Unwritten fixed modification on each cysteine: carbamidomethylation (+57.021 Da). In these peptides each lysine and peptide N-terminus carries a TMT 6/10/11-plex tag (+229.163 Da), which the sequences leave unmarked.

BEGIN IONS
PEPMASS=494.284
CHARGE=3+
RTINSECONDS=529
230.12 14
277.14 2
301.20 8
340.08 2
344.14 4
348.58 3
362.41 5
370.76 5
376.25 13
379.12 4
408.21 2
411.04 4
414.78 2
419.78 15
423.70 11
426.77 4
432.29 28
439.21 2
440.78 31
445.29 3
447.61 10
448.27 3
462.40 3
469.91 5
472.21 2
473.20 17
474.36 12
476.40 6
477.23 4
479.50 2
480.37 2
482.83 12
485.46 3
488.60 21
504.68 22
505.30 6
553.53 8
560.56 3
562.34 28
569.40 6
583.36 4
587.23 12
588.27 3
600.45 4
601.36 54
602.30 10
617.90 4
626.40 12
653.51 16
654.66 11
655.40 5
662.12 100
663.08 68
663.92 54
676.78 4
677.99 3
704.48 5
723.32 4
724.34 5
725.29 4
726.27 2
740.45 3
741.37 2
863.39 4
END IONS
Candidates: {"NENHRPQK": "99%"}
Modified residues: only the fixed ones; Chemical formula: C57[13C]8H107N19[15N]2O18; Monoisotopic mass: 1479.8312 Da; Share of listed intensity explained: 29%; From protein: Zinc finger protein DPF3 (Dpf3, P58269); Position in protein: 243-250; Organism: Mus musculus; Order not fixed by the main ion series: P6-Q7
Peak annotations:
ion	m/z
y3+	601.36
b5++	440.78
y6++	504.68
parent-H2O+++	488.60
b2+	473.20
y1+	376.25
b3+	587.23
y3+ M+1	602.30
y5++	447.61
b4+	724.34
b1+	344.14
y3-H2O+	583.36
b3+ M+1	588.27
a2+	445.29

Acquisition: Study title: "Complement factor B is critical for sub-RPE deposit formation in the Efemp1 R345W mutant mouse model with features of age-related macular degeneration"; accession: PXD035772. Species: Mus musculus. Proteolytic enzyme: trypsin. Note that the data were acquired on Orbitrap Fusion Lumos with CID fragmentation. Low-resolution MS/MS; allow 0.5 m/z on fragment masses.